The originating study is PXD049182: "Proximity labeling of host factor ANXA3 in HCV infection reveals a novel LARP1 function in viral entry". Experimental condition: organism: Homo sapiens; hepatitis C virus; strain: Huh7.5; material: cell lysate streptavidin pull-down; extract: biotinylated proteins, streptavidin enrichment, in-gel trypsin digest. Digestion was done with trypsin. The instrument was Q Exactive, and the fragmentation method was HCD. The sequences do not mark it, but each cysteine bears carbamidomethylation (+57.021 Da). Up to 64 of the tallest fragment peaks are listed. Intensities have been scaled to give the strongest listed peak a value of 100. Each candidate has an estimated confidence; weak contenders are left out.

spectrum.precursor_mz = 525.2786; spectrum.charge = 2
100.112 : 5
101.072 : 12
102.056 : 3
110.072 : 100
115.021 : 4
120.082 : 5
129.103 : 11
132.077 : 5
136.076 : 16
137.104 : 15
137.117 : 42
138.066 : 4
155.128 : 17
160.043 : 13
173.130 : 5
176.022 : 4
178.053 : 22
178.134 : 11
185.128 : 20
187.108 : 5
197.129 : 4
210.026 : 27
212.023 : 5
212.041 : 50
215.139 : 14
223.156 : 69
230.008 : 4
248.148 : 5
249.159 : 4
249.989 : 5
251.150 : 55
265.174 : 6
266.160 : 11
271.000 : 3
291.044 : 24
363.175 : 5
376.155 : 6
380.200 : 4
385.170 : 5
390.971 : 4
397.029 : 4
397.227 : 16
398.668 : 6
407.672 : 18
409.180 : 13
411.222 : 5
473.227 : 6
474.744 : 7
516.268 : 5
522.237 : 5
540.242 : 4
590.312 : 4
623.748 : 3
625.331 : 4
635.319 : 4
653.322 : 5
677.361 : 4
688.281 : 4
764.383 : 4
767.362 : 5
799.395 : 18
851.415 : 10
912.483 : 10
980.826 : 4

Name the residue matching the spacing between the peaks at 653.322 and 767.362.
The residue mass of asparagine (N) is 114.043, which matches the gap of 114.040.

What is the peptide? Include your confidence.
HLSDSINQK(+8)
Confidence: secure, 99%

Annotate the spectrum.
101.07 imm(Q); 110.07 imm(H); 137.12 y1-H2O; 155.13 y1; 223.16 a2; 251.15 b2; 265.17 y2-H2O; 266.16 y2-NH3; 380.20 y3-NH3; 397.23 y3; 516.27 p-H2O 2+; 522.24 b5-H2O; 540.24 b5; 625.33 a6; 635.32 b6-H2O; 653.32 b6; 767.36 b7; 799.40 y7; 912.48 y8